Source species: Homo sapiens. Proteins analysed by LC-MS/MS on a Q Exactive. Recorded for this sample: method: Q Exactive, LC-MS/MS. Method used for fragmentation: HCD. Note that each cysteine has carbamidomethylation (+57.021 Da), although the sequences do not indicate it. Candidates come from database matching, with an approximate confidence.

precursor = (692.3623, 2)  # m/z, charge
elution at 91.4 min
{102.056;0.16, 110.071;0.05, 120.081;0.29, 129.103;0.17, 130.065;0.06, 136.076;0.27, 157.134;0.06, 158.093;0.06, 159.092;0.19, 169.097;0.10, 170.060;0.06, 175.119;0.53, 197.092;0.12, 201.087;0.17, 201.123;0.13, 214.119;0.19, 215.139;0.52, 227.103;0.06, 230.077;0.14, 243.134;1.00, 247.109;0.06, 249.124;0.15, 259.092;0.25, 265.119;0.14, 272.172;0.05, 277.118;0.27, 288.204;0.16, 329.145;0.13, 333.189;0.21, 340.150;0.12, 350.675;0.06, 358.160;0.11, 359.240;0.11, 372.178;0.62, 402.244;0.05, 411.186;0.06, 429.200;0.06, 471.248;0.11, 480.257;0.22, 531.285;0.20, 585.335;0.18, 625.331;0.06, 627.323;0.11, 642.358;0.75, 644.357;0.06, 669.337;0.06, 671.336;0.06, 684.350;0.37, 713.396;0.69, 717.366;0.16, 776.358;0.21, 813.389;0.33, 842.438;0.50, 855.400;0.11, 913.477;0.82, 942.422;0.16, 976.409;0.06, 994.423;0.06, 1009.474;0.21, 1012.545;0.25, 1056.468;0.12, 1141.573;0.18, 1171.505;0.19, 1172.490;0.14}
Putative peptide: IEEVAEAGPEALR
Match probability: 0.99
Calculated monoisotopic mass: 1382.7042 Da; Precursor mass error: +4.3 ppm; Share of listed intensity explained: 56%; Bond coverage: 10 of 12; Species: Homo sapiens; Observed mass: 1382.710 Da
Assignments: [(175.119, "y1"), (288.204, "y2"), (359.240, "y3"), (585.335, "y5"), (642.358, "y6"), (713.396, "y7"), (842.438, "y8"), (913.477, "y9"), (1012.545, "y10"), (243.134, "b2"), (372.178, "b3"), (471.248, "b4"), (158.093, "y1-NH3"), (625.331, "y6-NH3"), (215.139, "a2"), (201.087, "internal AE"), (227.103, "internal PE"), (259.092, "internal EE"), (329.145, "internal AEAG"), (340.150, "internal EEV-H2O"), (358.160, "internal EEV"), (429.200, "internal EEVA"), (102.056, "imm. E")]